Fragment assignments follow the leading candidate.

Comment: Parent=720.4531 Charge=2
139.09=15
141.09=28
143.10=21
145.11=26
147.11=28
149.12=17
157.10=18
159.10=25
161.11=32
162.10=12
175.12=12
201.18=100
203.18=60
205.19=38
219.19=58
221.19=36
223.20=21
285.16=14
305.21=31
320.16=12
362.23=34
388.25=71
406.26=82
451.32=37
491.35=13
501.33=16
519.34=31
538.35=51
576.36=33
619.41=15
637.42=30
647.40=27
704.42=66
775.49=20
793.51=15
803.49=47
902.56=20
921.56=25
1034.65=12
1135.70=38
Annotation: 451.32 (y1) | 538.35 (y2) | 637.42 (y3) | 793.51 (y5) | 921.56 (y7) | 1034.65 (y8) | 406.26 (b1) | 519.34 (b2) | 576.36 (b3) | 647.40 (b4) | 704.42 (b5) | 803.49 (b6) | 902.56 (b7) | 619.41 (y3-H2O) | 775.49 (y5-H2O) | 388.25 (y5-H2O++) | 501.33 (b2-H2O) | 491.35 (a2) | 157.10 (int. GV) | 285.16 (int. GAGV) | 305.21 (tag ion)
Best match: (itraq8)-TIGAGVVSK(itraq8) - near certain, 99%
PTMs: an iTRAQ 8-plex tag on the N-terminus and an iTRAQ 8-plex tag on K9
Monoisotopic mass: 1438.8969 Da
Error: -3.6 ppm
Intensity explained: 52%
Bond coverage: 8 of 8
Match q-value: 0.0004
Source protein: Elongation factor Tu, chloroplastic (tufA, A0T0K6)
Position in protein: 398-406
Neutral mass: 1438.892 Da
Order not shown by the fragments: none

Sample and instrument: In terms of species, the sample is from Phaeodactylum tricornutum. Sample details: material: cells. Enzyme used for proteolysis: trypsin. Instrument for these spectra: LTQ Orbitrap Velos.